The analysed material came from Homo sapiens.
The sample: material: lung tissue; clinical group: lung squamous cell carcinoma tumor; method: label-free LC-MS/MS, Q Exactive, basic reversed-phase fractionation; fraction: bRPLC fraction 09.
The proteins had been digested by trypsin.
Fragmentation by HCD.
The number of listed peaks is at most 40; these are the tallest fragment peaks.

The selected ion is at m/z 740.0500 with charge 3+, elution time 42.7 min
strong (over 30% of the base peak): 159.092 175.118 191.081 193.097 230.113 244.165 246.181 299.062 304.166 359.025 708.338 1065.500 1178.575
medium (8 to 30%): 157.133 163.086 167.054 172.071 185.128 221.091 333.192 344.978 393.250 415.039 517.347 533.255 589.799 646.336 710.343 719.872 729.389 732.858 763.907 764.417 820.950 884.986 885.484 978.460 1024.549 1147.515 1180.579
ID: GYTQQLAFRQ[Deamidated]PSSAFAAFVK
Confidence: weak
Not ruled out: GYTQQ[Deamidated]LAFRQPSSAFAAFVK, very weak; GYTQ[Deamidated]QLAFRQPSSAFAAFVK, very weak
The doubt is over which residue is modified.
Organism: Homo sapiens | Measured neutral mass: 2217.128 Da
Peak annotations, assuming the first:
246.181 y_2
393.250 y_3
1024.549 y_10
820.950 y_15^2
884.986 y_16^2
221.091 b_2
646.336 b_11^2
333.192 y_6-NH3^2
719.872 y_13-H2O^2
978.460 b_18-NH3^2
193.097 a_2
885.484 y_16^2 M+1